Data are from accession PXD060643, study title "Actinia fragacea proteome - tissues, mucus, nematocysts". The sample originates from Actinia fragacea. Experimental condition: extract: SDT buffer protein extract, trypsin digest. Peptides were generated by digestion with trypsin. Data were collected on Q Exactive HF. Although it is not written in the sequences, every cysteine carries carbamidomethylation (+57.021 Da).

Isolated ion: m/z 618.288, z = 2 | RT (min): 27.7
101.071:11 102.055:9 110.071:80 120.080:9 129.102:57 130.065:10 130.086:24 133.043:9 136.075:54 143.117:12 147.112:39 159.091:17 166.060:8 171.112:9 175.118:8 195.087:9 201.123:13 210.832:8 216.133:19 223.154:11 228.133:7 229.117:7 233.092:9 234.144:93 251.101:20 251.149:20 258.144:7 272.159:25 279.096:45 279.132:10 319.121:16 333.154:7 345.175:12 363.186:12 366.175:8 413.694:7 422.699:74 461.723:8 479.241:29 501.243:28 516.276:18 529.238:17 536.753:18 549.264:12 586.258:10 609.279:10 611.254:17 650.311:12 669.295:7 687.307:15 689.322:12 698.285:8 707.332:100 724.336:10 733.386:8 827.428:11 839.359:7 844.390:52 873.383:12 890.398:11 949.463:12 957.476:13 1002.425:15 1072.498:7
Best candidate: YDLHGTWESK (confidence 0.99)
Share of listed intensity explained: 78% | Bonds covered: 9 of 9 | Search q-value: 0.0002 | Precursor neutral mass: 1234.561 Da | Order not shown by the fragments: none
Matched peaks: y1 = 147.112, y2 = 234.144, y3 = 363.186, y4 = 549.264, y5 = 650.311, y6 = 707.332, y7 = 844.390, y7++ = 422.699, y8 = 957.476, y8++ = 479.241, y9 = 1072.498, y9++ = 536.753, b2 = 279.096, b4 = 529.238, b5 = 586.258, b6 = 687.307, b7 = 873.383, b8 = 1002.425, y1-H2O = 129.102, y1-NH3 = 130.086, y2-H2O = 216.133, y3-H2O = 345.175, y6-H2O = 689.322, y7-H2O++ = 413.694, b6-H2O = 669.295, a2 = 251.101, a4 = 501.243, p-H2O++ = 609.279, HG internal = 195.087, DL-CO internal = 201.123, LH-CO internal = 223.154, DL internal = 229.117, LH internal = 251.149, DLH internal = 366.175, imm. E = 102.055, imm. H = 110.071, imm. Y = 136.075, imm. W = 159.091